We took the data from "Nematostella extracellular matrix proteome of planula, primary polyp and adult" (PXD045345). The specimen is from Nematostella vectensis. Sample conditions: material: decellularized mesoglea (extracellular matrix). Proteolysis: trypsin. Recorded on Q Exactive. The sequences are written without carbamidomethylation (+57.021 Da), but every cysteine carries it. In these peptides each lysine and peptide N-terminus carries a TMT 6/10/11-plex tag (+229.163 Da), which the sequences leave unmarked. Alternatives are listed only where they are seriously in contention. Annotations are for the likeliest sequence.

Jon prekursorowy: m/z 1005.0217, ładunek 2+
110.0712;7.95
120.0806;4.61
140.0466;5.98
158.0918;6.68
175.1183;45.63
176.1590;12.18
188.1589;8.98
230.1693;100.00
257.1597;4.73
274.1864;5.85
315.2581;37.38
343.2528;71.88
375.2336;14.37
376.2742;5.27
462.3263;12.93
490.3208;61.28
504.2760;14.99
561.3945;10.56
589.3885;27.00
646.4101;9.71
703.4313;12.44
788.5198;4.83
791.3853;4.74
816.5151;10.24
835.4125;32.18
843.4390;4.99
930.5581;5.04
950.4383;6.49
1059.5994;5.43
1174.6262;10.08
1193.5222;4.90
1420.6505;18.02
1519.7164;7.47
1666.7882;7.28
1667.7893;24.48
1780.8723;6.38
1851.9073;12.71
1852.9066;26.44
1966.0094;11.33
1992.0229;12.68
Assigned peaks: 175.1183 y1 +R; 274.1864 y2 +V; 375.2336 y3 +T; 504.2760 y4 +E; 835.4125 y7 +TTE; 950.4383 y8 +D; 1193.5222 y10 +NE; 1420.6505 y13 +GGL; 1519.7164 y14 +V; 1666.7882 y15 +F; 343.2528 b1 +L; 490.3208 b2 +F; 589.3885 b3 +V; 646.4101 b4 +G; 703.4313 b5 +G; 816.5151 b6 +L; 930.5581 b7 +N; 1059.5994 b8 +E; 1174.6262 b9 +D; 158.0918 y1-NH3; 257.1597 y2-NH3; 315.2581 a1; 462.3263 a2; 561.3945 a3; 788.5198 a6; 120.0806 imm(F); 230.1693 whole tag
Ranked matches:
- LFVGGLNEDTTEETVR (confidence 99%)
Molecular formula: C84[13C]4H142N21[15N]O31; Precursor error: -1.4 ppm; Intensity explained: 79%; Backbone bonds with an ion: 13 of 15; Protein match: RRM domain-containing protein (NEMVEDRAFT_v1g54798, A7SIE8); Location: 13-28; Species: Nematostella vectensis; Observed mass: 2008.029 Da; Order not fixed by the main ion series: T10-E12